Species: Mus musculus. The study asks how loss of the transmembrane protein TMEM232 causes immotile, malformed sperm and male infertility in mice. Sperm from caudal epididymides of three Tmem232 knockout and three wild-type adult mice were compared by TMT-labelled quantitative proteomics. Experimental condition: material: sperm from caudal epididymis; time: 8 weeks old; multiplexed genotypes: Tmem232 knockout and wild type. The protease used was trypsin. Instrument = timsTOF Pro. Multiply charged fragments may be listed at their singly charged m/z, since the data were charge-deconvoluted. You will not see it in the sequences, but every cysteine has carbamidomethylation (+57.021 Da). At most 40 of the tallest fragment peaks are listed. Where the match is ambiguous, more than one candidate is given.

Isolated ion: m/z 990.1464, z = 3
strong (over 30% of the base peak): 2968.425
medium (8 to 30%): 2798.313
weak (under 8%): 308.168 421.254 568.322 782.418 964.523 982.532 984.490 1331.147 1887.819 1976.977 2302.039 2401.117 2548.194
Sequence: AVHLFVDSLVNQDKPSFAFQCTDSSR 0.90
Molecular formula: C130H198N36O42S
Precursor error: -0.4 ppm
Cleavages seen: 8 of 25
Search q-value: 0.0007
Protein: Endothelial lipase (Lipg, Q9WVG5)
Position in protein: 277-302
Species: Mus musculus
Order not shown by the fragments: A1-V2, S8-L9, N11-R26
Peak assignments: 1887.819 [y16]; 2302.039 [y20]; 2401.117 [y21]; 2548.194 [y22]; 2798.313 [y24]; 308.168 [b3]; 421.254 [b4]; 568.322 [b5]; 782.418 [b7]; 982.532 [b9]; 964.523 [b9-H2O]; 2968.425 [precursor]